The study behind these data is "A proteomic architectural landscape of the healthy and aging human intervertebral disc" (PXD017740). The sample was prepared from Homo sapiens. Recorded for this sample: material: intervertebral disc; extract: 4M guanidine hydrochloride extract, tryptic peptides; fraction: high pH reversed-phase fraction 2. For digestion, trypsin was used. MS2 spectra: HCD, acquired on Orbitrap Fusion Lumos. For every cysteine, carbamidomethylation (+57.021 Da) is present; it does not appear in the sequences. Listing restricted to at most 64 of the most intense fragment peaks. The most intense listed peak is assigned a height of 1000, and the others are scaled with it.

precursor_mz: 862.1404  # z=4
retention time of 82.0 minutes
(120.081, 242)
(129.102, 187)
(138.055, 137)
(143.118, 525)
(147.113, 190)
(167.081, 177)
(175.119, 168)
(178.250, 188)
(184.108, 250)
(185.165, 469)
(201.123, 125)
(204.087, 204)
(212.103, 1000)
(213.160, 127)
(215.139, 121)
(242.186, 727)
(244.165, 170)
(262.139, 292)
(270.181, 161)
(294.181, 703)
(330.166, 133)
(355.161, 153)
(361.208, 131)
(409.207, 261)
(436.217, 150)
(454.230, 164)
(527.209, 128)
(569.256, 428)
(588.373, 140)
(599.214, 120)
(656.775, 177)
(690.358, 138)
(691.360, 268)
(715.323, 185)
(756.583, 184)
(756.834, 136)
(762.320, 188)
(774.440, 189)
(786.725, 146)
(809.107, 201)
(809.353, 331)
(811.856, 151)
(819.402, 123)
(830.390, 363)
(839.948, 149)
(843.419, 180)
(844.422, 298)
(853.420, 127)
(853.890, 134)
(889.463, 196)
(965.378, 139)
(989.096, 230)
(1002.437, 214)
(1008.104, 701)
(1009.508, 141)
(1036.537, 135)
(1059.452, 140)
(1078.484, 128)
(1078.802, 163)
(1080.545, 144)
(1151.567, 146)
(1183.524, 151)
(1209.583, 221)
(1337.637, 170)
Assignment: unassigned